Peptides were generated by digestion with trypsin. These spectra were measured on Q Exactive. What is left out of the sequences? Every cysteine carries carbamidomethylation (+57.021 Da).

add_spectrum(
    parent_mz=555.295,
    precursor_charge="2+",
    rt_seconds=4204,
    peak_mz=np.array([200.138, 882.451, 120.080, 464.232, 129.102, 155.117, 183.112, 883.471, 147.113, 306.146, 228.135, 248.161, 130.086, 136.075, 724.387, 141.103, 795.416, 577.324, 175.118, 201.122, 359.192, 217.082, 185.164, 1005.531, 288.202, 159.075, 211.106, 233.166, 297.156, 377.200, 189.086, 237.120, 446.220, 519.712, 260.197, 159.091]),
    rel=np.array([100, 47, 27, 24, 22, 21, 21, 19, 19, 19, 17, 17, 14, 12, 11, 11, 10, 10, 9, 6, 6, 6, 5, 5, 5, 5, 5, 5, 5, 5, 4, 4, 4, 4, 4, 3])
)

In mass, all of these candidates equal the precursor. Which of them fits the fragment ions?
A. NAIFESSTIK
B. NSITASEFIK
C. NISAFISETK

Candidate C: NISAFISETK. Matched b and y ions by option: 2 for A, 3 for B and 9 for C.

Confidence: 99%
Interpreted peaks:
m/z 200.138: a2
m/z 882.451: y8
m/z 120.080: immonium F
m/z 464.232: y4
m/z 129.102: y1-H2O
m/z 183.112: IS-H2O internal
m/z 147.113: y1
m/z 306.146: SAF internal
m/z 228.135: b2
m/z 248.161: y2
m/z 130.086: y1-NH3
m/z 724.387: y6
m/z 795.416: y7
m/z 577.324: y5
m/z 201.122: IS internal
m/z 359.192: y3-H2O
m/z 217.082: SE internal
m/z 159.075: SA internal
m/z 211.106: b2-NH3
m/z 297.156: b3-H2O
m/z 377.200: y3
m/z 189.086: SE-CO internal
m/z 446.220: y4-H2O